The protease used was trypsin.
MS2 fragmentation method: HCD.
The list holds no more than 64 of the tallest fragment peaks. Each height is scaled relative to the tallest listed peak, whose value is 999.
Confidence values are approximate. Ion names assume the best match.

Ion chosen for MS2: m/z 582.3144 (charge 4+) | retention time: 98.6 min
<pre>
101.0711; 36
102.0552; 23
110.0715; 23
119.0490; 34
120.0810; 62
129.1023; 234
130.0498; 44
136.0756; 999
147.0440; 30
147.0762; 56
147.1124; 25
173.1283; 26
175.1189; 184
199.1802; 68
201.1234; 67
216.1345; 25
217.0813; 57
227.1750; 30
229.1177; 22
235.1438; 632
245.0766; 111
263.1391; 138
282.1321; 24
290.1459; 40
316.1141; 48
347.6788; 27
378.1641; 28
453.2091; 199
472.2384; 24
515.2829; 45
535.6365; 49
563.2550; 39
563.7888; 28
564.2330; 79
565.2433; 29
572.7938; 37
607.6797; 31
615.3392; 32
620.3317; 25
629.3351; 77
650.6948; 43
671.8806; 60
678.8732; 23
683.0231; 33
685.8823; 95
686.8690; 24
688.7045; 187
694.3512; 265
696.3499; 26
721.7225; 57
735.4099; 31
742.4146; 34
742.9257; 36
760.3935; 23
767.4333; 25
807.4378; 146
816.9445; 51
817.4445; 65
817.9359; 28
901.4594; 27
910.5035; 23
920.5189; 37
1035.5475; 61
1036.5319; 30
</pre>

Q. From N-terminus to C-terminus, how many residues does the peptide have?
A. A total of 19 residues.

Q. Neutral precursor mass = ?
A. Neutral mass: 2325.228 Da; formula: (m/z − 1.00728) × 4.

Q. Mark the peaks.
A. 175.1189 -> y1, 290.1459 -> y2, 453.2091 -> y3, 694.3512 -> y5, 347.6788 -> y5^2+, 807.4378 -> y6, 920.5189 -> y7, 1035.5475 -> y8, 767.4333 -> y12^2+, 688.7045 -> y17^3+, 721.7225 -> y18^3+, 263.1391 -> b2, 378.1641 -> b3, 816.9445 -> b14^2+, 563.2550 -> y4-H2O, 282.1321 -> y4-H2O^2+, 235.1438 -> a2, 199.1802 -> IL-CO internal, 201.1234 -> DI-CO internal, 216.1345 -> SK internal, 217.0813 -> DE-CO internal, 227.1750 -> IL internal, 229.1177 -> DI internal, 245.0766 -> DE internal, 316.1141 -> DEA internal, 101.0711 -> Imm-Q, 102.0552 -> Imm-E, 136.0756 -> Imm-Y, 817.4445 -> b14^2+ M+1

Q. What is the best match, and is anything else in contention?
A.
1. YVDEASKKEIKDILIQYDR - almost certain, 99%

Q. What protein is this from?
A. Small ribosomal subunit protein uS9 (RPS16, P62249), residues 99 to 117.

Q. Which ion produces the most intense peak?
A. At m/z 136.0756: Imm-Y, corresponding to the immonium ion of tyrosine.

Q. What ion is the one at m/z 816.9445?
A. mz=816.9445; ion=b14^2+; description=the first 14 residues (YVDEASKKEIKDIL), charge 2+